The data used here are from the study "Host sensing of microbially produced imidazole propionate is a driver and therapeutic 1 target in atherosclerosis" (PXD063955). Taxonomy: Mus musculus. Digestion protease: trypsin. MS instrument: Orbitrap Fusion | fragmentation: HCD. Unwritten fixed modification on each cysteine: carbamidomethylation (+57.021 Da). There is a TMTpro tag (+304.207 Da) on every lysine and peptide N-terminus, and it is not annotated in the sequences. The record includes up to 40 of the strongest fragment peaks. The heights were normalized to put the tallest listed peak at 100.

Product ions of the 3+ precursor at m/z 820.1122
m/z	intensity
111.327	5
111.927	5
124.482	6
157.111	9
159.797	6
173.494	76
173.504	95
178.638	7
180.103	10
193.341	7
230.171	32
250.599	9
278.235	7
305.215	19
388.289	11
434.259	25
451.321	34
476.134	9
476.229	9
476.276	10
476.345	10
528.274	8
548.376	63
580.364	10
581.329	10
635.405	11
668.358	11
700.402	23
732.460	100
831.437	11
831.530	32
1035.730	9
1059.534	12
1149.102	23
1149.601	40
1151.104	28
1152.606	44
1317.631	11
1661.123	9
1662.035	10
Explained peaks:
305.215: cleaved tag
434.259: b1
451.321: y1
580.364: y2
581.329: b2
668.358: b3
700.402: y6^2
1059.534: b6
1317.631: b8
Peptide call: EFSYLDEEEKEK [99%]
Calculated monoisotopic mass: 2457.3097 Da; Precursor mass error: +2.1 ppm; Share of listed intensity explained: 18%; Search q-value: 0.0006; From protein: DnaJ homolog subfamily C member 2 (Dnajc2, P54103); Position in protein: 226-237; Protein's organism: Mus musculus; Observed mass: 2457.315 Da